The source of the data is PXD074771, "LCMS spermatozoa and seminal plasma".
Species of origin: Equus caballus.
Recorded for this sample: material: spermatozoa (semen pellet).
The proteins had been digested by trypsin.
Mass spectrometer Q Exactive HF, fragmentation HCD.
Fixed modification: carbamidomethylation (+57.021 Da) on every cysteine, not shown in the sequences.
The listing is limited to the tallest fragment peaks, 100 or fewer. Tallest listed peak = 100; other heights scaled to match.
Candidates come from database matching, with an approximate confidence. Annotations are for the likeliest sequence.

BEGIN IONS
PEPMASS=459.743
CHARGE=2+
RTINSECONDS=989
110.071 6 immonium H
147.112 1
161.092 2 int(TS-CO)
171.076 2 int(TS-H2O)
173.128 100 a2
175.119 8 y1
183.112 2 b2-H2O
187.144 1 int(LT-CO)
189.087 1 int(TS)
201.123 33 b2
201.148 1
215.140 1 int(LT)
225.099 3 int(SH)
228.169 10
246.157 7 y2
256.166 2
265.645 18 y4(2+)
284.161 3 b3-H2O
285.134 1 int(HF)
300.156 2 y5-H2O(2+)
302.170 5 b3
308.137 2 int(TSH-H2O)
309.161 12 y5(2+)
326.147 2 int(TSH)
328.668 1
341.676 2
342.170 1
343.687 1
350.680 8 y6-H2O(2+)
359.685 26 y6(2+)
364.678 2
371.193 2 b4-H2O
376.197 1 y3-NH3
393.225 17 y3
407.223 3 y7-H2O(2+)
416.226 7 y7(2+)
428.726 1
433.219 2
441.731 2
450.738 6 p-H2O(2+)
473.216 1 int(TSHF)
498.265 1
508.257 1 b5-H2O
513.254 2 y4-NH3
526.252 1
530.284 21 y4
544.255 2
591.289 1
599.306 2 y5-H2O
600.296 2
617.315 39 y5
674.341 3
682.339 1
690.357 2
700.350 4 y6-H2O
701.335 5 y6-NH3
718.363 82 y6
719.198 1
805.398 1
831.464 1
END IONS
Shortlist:
* SLTSHFAR [very strong]
Modifications: none | Formula: C40H63N13O12 | Theoretical neutral mass: 917.4719 Da | Explained intensity: 91% | Species: Equus caballus